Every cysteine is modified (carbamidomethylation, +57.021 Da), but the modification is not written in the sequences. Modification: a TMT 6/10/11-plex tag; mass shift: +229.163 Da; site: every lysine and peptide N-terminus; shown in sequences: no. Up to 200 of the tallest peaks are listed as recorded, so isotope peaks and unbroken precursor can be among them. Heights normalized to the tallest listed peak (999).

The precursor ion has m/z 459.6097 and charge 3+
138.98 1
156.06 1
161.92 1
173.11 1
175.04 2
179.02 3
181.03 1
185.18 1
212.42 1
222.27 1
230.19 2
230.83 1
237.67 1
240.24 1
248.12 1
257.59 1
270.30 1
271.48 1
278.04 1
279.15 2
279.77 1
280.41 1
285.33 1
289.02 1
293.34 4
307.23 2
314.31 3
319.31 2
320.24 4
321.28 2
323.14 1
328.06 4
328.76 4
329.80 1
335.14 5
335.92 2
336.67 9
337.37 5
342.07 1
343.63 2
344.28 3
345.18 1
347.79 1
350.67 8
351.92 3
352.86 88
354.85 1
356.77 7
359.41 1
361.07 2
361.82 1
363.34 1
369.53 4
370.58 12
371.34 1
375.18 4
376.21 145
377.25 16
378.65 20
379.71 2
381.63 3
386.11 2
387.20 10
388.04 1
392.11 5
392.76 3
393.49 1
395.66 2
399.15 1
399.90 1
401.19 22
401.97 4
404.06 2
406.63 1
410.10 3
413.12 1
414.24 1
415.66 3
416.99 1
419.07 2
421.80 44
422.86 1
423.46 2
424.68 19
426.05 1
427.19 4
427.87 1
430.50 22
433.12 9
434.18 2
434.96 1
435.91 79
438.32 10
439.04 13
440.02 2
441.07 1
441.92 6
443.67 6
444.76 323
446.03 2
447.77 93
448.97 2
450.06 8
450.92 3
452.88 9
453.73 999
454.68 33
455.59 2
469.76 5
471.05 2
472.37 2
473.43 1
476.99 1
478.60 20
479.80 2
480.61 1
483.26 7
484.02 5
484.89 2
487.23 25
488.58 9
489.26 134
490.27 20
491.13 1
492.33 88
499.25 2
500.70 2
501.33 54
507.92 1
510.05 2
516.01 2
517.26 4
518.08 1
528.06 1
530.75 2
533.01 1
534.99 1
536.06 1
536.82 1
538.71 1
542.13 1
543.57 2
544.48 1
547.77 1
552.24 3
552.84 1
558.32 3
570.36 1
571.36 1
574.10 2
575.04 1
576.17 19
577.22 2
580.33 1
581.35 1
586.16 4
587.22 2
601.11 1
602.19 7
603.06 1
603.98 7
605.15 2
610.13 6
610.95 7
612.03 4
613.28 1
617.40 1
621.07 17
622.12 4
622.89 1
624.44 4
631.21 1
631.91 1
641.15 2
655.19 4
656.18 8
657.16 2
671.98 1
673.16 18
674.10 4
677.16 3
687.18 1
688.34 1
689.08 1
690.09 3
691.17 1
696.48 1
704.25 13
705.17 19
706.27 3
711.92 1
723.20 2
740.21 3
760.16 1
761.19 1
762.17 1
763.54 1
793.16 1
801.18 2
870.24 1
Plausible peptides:
1) NQSITDLK (prob. 90%)
Mass error: -0.3 ppm
Intensity explained: 34%
Backbone bonds with an ion: 3 of 7
Observed mass: 1375.807 Da
Stretches of unproven order: N1-I4, T5-D6
Annotation: y1 (376.21), y2 (489.26), y4(2+) (352.86), b6(2+) (444.76), b7(2+) (501.33), b6-H2O(2+) (435.91), b7-H2O(2+) (492.33), y1 13C (377.25), y2 13C (490.27)

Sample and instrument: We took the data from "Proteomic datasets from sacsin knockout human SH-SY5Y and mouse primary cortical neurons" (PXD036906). Species sampled: Mus musculus. The digesting enzyme was trypsin. The fragmentation method was CID. Fragment tolerance: 0.5 m/z.